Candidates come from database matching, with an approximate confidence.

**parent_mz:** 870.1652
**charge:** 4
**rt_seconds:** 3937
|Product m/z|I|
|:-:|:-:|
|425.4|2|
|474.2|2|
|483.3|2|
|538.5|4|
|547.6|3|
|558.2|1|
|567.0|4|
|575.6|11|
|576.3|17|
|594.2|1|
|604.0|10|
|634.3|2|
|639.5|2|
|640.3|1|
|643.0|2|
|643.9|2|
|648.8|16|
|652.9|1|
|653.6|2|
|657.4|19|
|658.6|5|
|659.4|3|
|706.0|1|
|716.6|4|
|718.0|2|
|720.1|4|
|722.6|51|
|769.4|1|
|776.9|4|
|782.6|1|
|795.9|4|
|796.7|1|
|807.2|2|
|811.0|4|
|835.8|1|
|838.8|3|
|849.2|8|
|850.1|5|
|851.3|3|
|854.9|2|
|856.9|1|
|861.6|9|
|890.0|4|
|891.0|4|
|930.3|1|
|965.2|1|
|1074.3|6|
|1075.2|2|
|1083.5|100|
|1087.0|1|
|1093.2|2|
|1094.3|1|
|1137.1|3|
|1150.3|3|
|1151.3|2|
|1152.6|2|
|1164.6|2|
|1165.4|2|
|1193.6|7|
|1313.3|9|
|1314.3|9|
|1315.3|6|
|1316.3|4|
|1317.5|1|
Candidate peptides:
  [TMT6plex]-MC[Carbamidomethyl]QASGTQGYPC[Carbamidomethyl]EGTGEEVK[TMT6plex]PC[Carbamidomethyl]SEK[TMT6plex], probability 99%
Modifications: a TMT 6/10/11-plex tag on the N-terminus, carbamidomethylation on C2, carbamidomethylation on C12, a TMT 6/10/11-plex tag on K20, carbamidomethylation on C22 and a TMT 6/10/11-plex tag on K25
Elemental formula: C135[13C]12H236N35[15N]3O50S4
Calculated monoisotopic mass: 3476.6289 Da
Error: +0.8 ppm
Matched intensity: 62%
Cleavages seen: 9 of 24
Protein: Adhesion G protein-coupled receptor B2 (Adgrb2, Q8CGM1)
Organism: Mus musculus
Precursor neutral mass: 3476.632 Da
Labelled peaks:
* 575.6 = b9^2
* 604.0 = y6^2
* 657.4 = b10^2
* 720.1 = b4
* 722.6 = y15^3
* 811.0 = y10^2
* 849.2 = y5
* 861.6 = y11^2
* 890.0 = y12^2
* 891.0 = y20^3
* 1083.5 = y15^2
* 1150.3 = b9
* 1151.3 = b9 M+1
* 1313.3 = b10
* 1314.3 = b10 M+1

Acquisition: Sampled organism(s): Mus musculus. The enzyme used for digestion was trypsin. Peptides were fragmented with CID. The fragment scans are low resolution (about ±0.5 m/z).